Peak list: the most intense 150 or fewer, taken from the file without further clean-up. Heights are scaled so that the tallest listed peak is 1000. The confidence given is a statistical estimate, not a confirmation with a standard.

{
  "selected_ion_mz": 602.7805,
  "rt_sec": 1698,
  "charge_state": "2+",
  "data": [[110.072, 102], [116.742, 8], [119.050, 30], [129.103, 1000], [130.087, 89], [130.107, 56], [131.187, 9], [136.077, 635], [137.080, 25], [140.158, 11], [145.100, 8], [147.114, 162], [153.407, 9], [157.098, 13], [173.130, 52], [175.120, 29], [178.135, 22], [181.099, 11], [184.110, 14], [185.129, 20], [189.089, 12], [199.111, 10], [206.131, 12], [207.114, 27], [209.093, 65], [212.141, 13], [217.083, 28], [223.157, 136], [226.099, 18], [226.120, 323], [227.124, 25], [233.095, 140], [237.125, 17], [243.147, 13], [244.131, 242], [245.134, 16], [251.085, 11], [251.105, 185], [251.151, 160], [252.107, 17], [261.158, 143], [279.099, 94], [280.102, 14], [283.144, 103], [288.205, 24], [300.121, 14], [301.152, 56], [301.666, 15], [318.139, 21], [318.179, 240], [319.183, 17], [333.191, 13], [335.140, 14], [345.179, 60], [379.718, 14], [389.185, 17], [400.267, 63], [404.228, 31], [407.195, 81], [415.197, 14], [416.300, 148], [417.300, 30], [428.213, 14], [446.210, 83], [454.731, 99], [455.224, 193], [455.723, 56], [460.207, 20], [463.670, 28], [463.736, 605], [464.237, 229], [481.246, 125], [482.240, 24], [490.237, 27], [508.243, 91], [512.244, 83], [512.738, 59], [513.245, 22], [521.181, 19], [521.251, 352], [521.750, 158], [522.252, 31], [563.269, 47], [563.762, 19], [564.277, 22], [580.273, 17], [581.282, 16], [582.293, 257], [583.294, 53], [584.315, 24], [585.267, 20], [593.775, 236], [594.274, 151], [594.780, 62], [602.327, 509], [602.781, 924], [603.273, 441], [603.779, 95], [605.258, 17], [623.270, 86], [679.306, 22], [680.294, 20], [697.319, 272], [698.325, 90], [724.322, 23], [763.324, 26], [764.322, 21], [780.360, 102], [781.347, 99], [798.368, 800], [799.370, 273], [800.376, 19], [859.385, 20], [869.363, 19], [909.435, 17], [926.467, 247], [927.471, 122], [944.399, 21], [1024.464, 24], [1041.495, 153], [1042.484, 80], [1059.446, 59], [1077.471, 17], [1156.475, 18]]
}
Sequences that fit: {"YDKTDTYGNK": 0.99}
Modifications: none | Elemental formula: C52H77N13O20 | Precursor mass error: +4.7 ppm | Intensity explained: 73% | Protein: tRNA wybutosine-synthesizing protein 5 (TYW5, A2RUC4) | Protein's organism: Homo sapiens | Neutral mass: 1203.546 Da | Order not shown by the fragments: none
What each peak is:
129.103 → y1-H2O
130.087 → y1-NH3
130.107 → y1-H2O isotope
136.077 → imm Y
137.080 → imm Y isotope
147.114 → y1
189.089 → internal TD-CO
217.083 → internal TD
243.147 → y2-H2O
244.131 → y2-NH3
245.134 → y2-NH3 isotope
251.105 → a2
252.107 → a2 isotope
261.158 → y2
279.099 → b2
280.102 → b2 isotope
301.152 → y3-NH3
318.179 → y3
319.183 → y3 isotope
335.140 → internal YGN
345.179 → internal DKT
389.185 → b3-H2O
407.195 → b3
454.731 → y8-H2O++
455.224 → y8-NH3++
455.723 → y8-NH3++ isotope
460.207 → internal DKTD
463.736 → y8++
464.237 → y8++ isotope
481.246 → y4
490.237 → b4-H2O
508.243 → b4
512.244 → y9-H2O++
512.738 → y9-NH3++
521.251 → y9++
521.750 → y9++ isotope
522.252 → y9++ 2nd isotope
582.293 → y5
583.294 → y5 isotope
593.775 → precursor-H2O++
594.274 → precursor-H2O++ isotope
594.780 → precursor-H2O++ 2nd isotope
602.781 → precursor++
605.258 → b5-H2O
623.270 → b5
679.306 → y6-H2O
680.294 → y6-NH3
697.319 → y6
698.325 → y6 isotope
724.322 → b6
780.360 → y7-H2O
781.347 → y7-NH3
798.368 → y7
799.370 → y7 isotope
800.376 → y7 2nd isotope
869.363 → b7-H2O
909.435 → y8-NH3
926.467 → y8
927.471 → y8 isotope
944.399 → b8
1024.464 → y9-NH3
1041.495 → y9

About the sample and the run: The biological source of the sample is Homo sapiens. The technique used to fragment the peptides was HCD.